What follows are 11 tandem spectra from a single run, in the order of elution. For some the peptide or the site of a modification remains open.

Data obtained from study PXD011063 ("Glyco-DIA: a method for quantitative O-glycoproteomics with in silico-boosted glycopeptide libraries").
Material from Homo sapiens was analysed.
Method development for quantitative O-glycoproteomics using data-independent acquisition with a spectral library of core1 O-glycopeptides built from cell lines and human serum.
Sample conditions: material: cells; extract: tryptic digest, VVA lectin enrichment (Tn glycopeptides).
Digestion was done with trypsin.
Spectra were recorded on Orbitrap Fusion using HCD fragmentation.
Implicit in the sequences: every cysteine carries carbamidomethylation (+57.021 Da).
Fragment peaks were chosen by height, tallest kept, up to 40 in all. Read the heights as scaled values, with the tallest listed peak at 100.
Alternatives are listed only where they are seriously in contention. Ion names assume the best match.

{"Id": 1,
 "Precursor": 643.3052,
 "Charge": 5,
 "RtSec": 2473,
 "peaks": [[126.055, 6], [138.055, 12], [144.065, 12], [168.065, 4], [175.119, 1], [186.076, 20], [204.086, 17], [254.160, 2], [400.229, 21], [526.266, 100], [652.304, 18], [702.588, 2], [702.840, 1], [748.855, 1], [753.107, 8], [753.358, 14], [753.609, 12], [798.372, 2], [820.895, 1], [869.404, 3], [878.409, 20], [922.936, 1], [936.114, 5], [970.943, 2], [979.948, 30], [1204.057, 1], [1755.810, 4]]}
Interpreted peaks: no assignments
Shortlist: unassigned

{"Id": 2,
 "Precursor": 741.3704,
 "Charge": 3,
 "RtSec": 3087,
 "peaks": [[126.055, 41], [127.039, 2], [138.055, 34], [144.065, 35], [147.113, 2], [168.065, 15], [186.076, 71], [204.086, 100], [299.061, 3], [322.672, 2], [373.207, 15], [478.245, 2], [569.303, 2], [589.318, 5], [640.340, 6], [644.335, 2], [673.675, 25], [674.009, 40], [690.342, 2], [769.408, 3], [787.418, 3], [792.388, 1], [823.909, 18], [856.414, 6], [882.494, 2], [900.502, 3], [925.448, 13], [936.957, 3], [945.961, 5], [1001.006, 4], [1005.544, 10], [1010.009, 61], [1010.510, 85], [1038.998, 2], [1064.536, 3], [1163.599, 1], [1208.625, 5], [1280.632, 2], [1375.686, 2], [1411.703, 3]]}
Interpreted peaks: ox HexNAc 204.086 | Y0++ isotope 1010.510 | ox HexNAc-H2O 186.076 | Y0++ 1010.009 | Y0+++ isotope 674.009 | ox HexNAc fragment 144.065 | ox HexNAc fragment 138.055 | Y0+++ 673.675 | b15++ 823.909 | ox HexNAc-2H2O 168.065 | y3 373.207 | b6 640.340 | y7 856.414 | b17++ 936.957 | b10 1064.536 | y5 644.335 | b5 569.303 | y12++ 690.342 | y1 147.113 | b13 1375.686 | y5++ 322.672 | y8++ 478.245 | b11 1163.599
Shortlist:
  RVPSEAPPTEVPDRDPEK plus O-linked sugar of composition HexNAc1 (+203.079 Da), site not determined [strong]

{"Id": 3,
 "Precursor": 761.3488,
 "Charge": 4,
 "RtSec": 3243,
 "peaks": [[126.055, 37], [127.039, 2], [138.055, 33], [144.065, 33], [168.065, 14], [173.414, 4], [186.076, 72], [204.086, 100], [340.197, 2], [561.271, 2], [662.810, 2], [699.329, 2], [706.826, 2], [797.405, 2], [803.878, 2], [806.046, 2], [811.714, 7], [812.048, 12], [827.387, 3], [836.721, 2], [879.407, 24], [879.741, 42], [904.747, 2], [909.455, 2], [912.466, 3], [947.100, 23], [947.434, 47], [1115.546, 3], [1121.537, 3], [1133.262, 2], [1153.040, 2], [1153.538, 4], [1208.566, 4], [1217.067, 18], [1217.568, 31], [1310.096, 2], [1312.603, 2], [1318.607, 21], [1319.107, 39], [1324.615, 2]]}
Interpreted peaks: no assignments
Shortlist: no peptide assigned

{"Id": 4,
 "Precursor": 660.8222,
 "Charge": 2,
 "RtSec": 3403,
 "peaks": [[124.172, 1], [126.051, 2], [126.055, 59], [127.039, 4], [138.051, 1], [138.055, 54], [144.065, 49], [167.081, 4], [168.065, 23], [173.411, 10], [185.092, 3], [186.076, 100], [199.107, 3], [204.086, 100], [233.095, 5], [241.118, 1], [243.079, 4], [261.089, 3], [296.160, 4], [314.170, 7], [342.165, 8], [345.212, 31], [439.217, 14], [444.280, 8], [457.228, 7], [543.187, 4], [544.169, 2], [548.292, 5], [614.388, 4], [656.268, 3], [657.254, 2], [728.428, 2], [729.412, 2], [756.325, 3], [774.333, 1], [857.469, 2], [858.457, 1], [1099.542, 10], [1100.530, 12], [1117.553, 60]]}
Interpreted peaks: ox HexNAc-H2O 186.076 | ox HexNAc 204.086 | Y0 1117.553 | ox HexNAc fragment 138.055 | ox HexNAc fragment 144.065 | y3 345.212 | ox HexNAc-2H2O 168.065 | y4 444.280 | a2 233.095 | y6 614.388 | b2-H2O 243.079 | b5-H2O 543.187 | b7-NH3 756.325 | b2 261.089 | int. PT 199.107 | b6-H2O 656.268 | b5-NH3 544.169 | b6-NH3 657.254 | y8 857.469 | y7 728.428
Shortlist:
  EMENGIVPT(O-HexNAc1)K [strong]

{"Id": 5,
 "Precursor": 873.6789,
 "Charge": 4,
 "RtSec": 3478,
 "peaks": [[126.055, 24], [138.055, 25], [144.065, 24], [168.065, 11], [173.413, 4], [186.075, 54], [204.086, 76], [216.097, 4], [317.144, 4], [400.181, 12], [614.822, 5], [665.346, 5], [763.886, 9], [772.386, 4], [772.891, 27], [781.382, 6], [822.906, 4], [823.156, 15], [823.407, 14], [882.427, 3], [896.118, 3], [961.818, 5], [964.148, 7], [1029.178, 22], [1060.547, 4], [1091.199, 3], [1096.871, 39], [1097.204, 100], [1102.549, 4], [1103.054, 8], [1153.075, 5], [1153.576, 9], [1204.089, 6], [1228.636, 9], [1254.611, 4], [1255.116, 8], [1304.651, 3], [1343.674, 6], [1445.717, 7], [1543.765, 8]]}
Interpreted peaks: no assignments
Shortlist: no peptide assigned

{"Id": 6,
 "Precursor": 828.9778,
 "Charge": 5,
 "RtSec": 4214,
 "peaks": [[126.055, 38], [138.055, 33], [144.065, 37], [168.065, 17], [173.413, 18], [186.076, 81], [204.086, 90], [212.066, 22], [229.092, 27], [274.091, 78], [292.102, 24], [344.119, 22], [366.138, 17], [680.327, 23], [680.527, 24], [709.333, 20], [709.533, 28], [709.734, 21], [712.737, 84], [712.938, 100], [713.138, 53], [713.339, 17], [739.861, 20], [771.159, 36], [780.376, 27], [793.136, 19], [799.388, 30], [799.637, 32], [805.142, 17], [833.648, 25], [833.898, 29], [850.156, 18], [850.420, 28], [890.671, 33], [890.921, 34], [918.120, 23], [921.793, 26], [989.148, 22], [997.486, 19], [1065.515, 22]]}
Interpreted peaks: no assignments
Shortlist: no confident match

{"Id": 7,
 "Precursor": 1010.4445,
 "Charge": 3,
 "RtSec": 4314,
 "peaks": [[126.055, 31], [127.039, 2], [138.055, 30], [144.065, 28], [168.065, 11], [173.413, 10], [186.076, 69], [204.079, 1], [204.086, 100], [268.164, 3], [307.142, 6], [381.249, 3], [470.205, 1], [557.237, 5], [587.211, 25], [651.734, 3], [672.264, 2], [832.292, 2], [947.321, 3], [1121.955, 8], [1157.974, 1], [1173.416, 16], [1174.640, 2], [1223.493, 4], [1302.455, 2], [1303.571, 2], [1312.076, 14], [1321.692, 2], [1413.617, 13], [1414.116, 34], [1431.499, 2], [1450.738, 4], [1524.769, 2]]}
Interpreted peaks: ox HexNAc 204.086 | ox HexNAc-H2O 186.076 | Y1++ isotope 1414.116 | ox HexNAc fragment 138.055 | ox HexNAc fragment 144.065 | y9++ 587.211 | y9 1173.416 | Y0++ 1312.076 | Y1++ 1413.617 | ox HexNAc-2H2O 168.065 | y20++ 1121.955 | y2 307.142 | y4 557.237 | b15 1450.738 | y7 947.321 | y10++ 651.734 | int. PVA 268.164 | b4 381.249 | y10 1302.455 | y6 832.292 | y5 672.264 | b14 1321.692 | b13-H2O 1174.640 | y11 1431.499 | y3 470.205
Shortlist:
  IPVAPPTTAASSVEEPEDCDSYCK plus O-linked sugar of composition HexNAc2 (+406.159 Da), site not determined [strong]

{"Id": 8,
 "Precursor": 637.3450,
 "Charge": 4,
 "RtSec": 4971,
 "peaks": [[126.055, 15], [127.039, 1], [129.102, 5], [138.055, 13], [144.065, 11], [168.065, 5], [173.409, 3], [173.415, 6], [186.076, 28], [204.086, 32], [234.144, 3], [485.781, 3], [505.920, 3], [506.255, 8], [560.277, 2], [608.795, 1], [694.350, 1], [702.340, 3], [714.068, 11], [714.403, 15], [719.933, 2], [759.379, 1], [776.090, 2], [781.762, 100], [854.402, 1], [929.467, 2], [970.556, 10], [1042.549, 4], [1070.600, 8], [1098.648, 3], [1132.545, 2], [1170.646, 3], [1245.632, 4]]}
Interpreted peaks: no assignments
Shortlist: unidentified

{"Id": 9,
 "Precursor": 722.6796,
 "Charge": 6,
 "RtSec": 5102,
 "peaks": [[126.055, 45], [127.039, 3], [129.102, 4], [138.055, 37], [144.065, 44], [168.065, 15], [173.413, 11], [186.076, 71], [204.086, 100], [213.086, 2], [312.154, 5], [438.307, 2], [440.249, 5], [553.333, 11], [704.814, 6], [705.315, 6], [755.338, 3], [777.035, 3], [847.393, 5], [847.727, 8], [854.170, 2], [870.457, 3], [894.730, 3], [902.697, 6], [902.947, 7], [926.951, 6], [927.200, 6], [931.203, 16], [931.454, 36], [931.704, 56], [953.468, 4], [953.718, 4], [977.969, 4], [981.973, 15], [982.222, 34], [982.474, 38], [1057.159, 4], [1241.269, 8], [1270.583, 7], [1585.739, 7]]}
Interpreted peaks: no assignments
Shortlist: no confident match

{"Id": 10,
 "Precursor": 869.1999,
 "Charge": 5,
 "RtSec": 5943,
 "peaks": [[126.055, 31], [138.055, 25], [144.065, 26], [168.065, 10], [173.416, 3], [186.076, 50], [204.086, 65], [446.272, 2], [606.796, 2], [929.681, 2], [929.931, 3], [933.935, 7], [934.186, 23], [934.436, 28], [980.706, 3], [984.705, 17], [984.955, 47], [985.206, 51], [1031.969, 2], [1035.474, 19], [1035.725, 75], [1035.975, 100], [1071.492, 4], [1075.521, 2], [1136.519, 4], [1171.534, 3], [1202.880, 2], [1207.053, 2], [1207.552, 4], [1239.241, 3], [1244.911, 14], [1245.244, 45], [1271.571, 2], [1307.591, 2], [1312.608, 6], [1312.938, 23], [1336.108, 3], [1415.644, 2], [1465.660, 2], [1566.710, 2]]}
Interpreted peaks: no assignments
Shortlist: no reliable match

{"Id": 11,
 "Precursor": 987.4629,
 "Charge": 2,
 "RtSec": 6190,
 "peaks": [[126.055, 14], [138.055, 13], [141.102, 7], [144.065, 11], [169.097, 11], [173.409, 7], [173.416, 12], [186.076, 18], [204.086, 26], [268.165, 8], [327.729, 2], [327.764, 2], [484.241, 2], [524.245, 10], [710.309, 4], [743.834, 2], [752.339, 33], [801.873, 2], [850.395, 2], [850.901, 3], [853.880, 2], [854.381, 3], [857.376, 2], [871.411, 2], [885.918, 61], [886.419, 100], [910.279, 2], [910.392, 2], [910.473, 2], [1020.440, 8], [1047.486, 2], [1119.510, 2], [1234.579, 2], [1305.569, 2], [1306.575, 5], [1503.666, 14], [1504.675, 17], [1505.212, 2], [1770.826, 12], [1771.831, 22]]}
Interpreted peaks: Y0++ isotope 886.419 | Y0++ 885.918 | y13++ 752.339 | ox HexNAc 204.086 | Y0 isotope 1771.831 | ox HexNAc-H2O 186.076 | y13 isotope 1504.675 | y13 1503.666 | ox HexNAc fragment 138.055 | Y0 1770.826 | b2 169.097 | ox HexNAc fragment 144.065 | y4 524.245 | y8 1020.440 | b3 268.165 | a2 141.102 | y6 710.309 | y15++ isotope 850.901 | y7 857.376 | y11 1305.569 | y14++ 801.873 | y9 1119.510 | y15++ 850.395 | int. PTGEV 484.241
Shortlist:
  APVPTGEVYFADSFDR with O-linked sugar of composition HexNAc1 (+203.079 Da) (unlocalised) [strong]